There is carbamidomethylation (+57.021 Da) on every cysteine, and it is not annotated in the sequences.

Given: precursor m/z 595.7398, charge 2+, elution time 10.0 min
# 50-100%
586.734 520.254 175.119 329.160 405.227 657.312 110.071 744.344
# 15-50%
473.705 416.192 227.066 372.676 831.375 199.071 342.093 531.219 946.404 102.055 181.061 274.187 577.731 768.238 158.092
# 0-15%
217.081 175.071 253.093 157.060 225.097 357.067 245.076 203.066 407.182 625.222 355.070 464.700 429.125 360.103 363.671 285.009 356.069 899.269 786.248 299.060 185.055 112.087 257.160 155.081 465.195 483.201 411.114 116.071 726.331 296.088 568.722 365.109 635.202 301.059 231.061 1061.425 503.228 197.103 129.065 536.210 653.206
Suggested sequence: EDDSSHDMVR
Assignment confidence: very strong
Modifications: none
Molecular formula: C45H71N15O21S
Calculated monoisotopic mass: 1189.4670 Da
Matched intensity: 86%
Backbone bonds with an ion: 9 of 9
Protein: EGF-like domain-containing protein (LOC106606371, A0A1S3S0Q1)
Protein positions: 324-333
Stretches of unproven order: none
Annotated peaks:
y1 175.119
y2 274.187
y3 405.227
y4 520.254
y5 657.312
y5²⁺ 329.160
y6 744.344
y6²⁺ 372.676
y7 831.375
y7²⁺ 416.192
y8 946.404
y8²⁺ 473.705
y9 1061.425
y9²⁺ 531.219
b2 245.076
b3 360.103
b7 786.248
y1-NH3 158.092
y2-NH3 257.160
y4-NH3 503.228
y6-H2O 726.331
y6-H2O²⁺ 363.671
y7-H2O²⁺ 407.182
y8-H2O²⁺ 464.700
y8-NH3²⁺ 465.195
b2-H2O 227.066
b3-H2O 342.093
b4-H2O 429.125
b7-H2O 768.238
a1 102.055
a2 217.081
p-H2O²⁺ 586.734
internal SS-H2O 157.060
internal SS 175.071
internal DS-H2O 185.055
internal SH-CO 197.103
internal DS 203.066
internal SH 225.097
internal DD 231.061
internal HD 253.093
internal HDMV 483.201
Imm-H 110.071
Imm-R-NH3 112.087

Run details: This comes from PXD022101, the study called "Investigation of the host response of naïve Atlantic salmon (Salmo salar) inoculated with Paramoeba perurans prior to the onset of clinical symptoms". Source species: Salmo salar. Naive Atlantic salmon were challenged with the amoeba Paramoeba perurans, the cause of amoebic gill disease, and gill and serum were sampled from unchallenged controls and at 2, 3, 4, 7, 9, 11 and 14 days post-inoculation (four fish per timepoint). Label-free proteomics compared each timepoint with naive controls to characterise the early host immune response. This deposit holds serum runs only. The sample: material: blood serum. Protease used: trypsin. MS/MS on Q Exactive, fragmentation by HCD.